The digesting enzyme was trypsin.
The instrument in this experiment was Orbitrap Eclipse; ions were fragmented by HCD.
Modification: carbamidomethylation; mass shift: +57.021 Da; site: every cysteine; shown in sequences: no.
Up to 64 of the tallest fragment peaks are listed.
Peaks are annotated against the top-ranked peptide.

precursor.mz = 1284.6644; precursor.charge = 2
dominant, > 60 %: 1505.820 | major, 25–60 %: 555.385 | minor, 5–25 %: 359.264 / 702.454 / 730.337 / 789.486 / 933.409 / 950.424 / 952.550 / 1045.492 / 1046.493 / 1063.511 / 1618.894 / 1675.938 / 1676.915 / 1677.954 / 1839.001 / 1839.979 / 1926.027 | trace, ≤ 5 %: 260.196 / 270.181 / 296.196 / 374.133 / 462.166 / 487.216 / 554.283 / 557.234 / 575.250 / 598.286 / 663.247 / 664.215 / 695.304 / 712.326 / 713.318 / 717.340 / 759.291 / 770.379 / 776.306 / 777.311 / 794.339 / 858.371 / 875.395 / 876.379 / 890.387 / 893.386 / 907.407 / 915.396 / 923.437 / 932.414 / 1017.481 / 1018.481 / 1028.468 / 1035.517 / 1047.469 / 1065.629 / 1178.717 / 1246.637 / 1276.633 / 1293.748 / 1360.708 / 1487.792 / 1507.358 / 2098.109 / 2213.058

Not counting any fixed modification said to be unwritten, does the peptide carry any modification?
Nope.

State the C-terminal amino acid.
That is lysine (K).

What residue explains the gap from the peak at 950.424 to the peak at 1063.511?
The gap comes to 113.087. The residue that fits is leucine or isoleucine (L/I), residue mass 113.084.

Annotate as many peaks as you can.
  260.20 y2 +IK
  359.26 y3 +V
  555.39 y5 +PV
  702.45 y6 +F
  789.49 y7 +S
  952.55 y8 +Y
  1065.63 y9 +L
  1178.72 y10 +L
  1293.75 y11 +D
  1505.82 y13 +PD
  1618.89 y14 +I
  1675.94 y15 +G
  1839.00 y16 +Y
  1926.03 y17 +S
  270.18 b3 +GVI
  730.34 b8
  950.42 b10 +YG
  1063.51 b11 +I
  712.33 b8-H2O
  713.32 b8-NH3
  875.40 b9-H2O
  876.38 b9-NH3
  932.41 b10-H2O
  1045.49 b11-H2O
  296.20 internal-PVV
  374.13 internal-SDGN
  554.28 internal-PDDLL
  717.34 internal-PDDLLY
  1046.49 b11-H2O isotope

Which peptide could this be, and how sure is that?
GVISDGNSYGIPDDLLYSFPVVIK (99%)

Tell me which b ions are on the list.
b3, b8, b10 and b11.

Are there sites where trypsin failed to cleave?
None.

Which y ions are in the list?
y2, y3, y5, y6, y7, y8, y9, y10, y11, y13, y14, y15, y16 and y17.